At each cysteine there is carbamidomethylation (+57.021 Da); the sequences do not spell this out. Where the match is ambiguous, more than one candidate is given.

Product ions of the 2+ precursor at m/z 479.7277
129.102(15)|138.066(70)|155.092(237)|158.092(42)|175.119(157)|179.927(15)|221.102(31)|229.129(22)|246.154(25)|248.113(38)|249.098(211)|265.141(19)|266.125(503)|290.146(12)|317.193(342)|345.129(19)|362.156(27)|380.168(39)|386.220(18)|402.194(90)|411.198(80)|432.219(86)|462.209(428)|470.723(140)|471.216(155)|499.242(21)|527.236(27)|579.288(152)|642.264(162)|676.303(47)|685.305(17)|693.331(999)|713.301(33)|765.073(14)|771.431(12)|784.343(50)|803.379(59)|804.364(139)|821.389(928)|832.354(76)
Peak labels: 158.092: y1-NH3 | 175.119: y1 | 229.129: y2-NH3 | 246.154: y2 | 248.113: b2-H2O | 249.098: b2-NH3 | 266.125: b2 | 290.146: y5²⁺ | 317.193: y3 | 362.156: b3-H2O | 380.168: b3 | 402.194: y7-H2O²⁺ | 411.198: y7²⁺ | 432.219: y4 | 470.723: parent-H2O²⁺ | 471.216: parent-NH3²⁺ | 499.242: a4 | 527.236: b4 | 579.288: y5 | 642.264: b5 | 676.303: y6-NH3 | 685.305: a6 | 693.331: y6 | 713.301: b6 | 784.343: b7 | 803.379: y7-H2O | 804.364: y7-NH3 | 821.389: y7
Peptide: HQNFDAAR
Estimated confidence: confident
PTMs: none
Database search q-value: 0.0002
Source protein: Pre-mRNA-splicing factor cwf3 (cwf3, Q9P7R9)
Protein positions: 441-448
Protein's organism: Schizosaccharomyces pombe

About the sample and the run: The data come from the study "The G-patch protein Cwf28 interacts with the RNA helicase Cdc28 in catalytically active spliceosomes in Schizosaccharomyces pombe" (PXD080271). The sample material stems from Schizosaccharomyces pombe. Sample details: strain: h- cwf28-TAP::KanMX4; genotype: Cwf28 C-terminally TAP-tagged; material: tandem affinity purification eluate from cells; treatment: bait: Cwf28-TAP; medium: YE + 5S, 32 °C; extract: tandem affinity purification, tryptic digest. Enzymatic digestion was performed using trypsin. The measurements used LTQ Orbitrap Elite as the mass spectrometer and HCD for fragmentation.